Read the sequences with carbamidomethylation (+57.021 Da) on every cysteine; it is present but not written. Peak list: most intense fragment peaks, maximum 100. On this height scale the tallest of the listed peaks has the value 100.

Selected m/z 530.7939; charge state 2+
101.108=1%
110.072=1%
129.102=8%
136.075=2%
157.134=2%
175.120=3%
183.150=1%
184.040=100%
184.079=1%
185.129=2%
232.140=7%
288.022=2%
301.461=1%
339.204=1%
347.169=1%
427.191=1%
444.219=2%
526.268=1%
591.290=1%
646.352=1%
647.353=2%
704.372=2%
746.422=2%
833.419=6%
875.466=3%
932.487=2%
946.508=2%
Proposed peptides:
1. KVELFPN(deam)GR (98%)
Mods: deamidation on N7
Mass error: +1.8 ppm
Explained intensity: 18%
Bonds covered: 8 of 8
Order not fixed by the main ion series: none
Annotation: 101.108: a1 | 175.120: y1 | 232.140: y2 | 339.204: b3-H2O | 347.169: y3 | 427.191: y4-NH3 | 444.219: y4 | 591.290: y5 | 704.372: y6 | 833.419: y7 | 932.487: y8

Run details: Sample species: Sus scrofa domesticus. Enzymatic digestion was performed using trypsin. Data were collected with HCD fragmentation on Q Exactive HF.